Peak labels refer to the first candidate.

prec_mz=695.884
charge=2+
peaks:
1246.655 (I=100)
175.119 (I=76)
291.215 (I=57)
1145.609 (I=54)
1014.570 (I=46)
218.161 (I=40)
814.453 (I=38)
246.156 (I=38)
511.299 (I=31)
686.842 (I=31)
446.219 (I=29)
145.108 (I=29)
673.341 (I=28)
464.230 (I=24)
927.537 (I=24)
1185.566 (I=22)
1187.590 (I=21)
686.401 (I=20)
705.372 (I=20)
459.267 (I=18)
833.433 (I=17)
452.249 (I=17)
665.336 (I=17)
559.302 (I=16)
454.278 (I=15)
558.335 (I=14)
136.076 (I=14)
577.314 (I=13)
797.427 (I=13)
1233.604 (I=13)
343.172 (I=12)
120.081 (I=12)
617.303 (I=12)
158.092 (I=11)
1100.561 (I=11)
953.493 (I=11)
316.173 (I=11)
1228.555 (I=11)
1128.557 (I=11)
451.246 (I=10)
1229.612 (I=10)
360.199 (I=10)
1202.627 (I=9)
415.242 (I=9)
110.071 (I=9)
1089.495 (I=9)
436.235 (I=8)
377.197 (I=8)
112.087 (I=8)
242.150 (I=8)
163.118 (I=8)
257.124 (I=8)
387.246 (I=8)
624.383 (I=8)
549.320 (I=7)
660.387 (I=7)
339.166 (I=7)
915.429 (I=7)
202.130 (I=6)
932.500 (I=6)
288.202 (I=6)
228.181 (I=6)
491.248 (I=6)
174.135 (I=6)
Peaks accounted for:
175.119 y1
1145.609 b9
1014.570 y9
218.161 a1
814.453 y7
246.156 b1
446.219 b3-18
145.108 tag ion
464.230 b3
927.537 y8
686.401 y6
705.372 b5
459.267 y4
833.433 b6
559.302 b4-18
558.335 y5
577.314 b4
797.427 y7-17
343.172 y3-17
158.092 y1-17
360.199 y3
436.235 a3
377.197 b2
112.087 immonium R-17
242.150 internal LQ
257.124 internal QQ
549.320 a4
932.500 b7
Proposed peptides:
1. (itraq4)-TMSLQQVVNAR (prob. 99%)
Chemical formula: C55[13C]3H103N18[15N]O18S
Theoretical neutral mass: 1389.7520 Da
Bond coverage: 10 of 10
Protein: Unconventional myosin-Vb (Myo5b, P21271)
Organism: Mus musculus
Observed mass: 1389.753 Da

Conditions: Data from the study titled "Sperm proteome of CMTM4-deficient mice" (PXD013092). The material is from Mus musculus. The sample: material: sperm; itraq mix: Cmtm4 knockout and wild type. Peptides were generated by digestion with trypsin. The experiment used Q Exactive as its mass spectrometer.